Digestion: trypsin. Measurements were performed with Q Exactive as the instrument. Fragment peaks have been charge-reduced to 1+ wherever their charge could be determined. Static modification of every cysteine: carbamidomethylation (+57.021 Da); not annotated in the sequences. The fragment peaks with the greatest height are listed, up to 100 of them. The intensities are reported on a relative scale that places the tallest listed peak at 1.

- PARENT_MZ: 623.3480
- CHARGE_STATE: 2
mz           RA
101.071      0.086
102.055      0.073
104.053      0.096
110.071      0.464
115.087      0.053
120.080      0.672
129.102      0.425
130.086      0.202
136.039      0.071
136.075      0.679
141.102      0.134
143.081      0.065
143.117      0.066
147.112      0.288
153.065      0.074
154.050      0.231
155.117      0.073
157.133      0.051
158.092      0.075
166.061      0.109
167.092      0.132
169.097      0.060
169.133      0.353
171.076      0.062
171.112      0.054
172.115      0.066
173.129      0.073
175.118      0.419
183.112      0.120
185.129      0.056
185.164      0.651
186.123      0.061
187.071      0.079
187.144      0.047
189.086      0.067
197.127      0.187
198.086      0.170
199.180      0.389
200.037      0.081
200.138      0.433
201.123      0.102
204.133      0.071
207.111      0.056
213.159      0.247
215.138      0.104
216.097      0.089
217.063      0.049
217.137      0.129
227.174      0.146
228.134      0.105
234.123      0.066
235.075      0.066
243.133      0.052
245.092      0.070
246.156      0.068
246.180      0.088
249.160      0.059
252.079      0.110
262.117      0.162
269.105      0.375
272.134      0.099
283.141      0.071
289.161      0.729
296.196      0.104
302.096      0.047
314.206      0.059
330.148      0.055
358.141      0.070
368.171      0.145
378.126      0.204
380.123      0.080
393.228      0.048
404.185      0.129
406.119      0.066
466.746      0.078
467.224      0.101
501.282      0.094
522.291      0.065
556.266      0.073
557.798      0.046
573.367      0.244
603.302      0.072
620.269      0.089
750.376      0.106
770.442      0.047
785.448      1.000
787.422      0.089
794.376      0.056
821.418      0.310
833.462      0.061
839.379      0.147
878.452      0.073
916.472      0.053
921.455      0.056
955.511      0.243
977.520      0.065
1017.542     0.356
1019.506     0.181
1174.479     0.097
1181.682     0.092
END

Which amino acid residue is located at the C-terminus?
Arginine, written R.

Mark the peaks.
175.118 -> y(1), 246.156 -> y(2), 573.367 -> y(5), 785.448 -> y(7), 393.228 -> y(7)(2+), 466.746 -> y(8)(2+), 1019.506 -> y(9), 227.174 -> b(2), 314.206 -> b(3), 158.092 -> y(1)-NH3, 955.511 -> y(9)-CH4SO, 557.798 -> y(10)-H2O(2+), 296.196 -> b(3)-H2O, 199.180 -> a(2), 104.053 -> M immonium

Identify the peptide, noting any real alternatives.
ILSM[Oxidation]PDTLIAR [confident]

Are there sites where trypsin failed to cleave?
Missed sites: 0.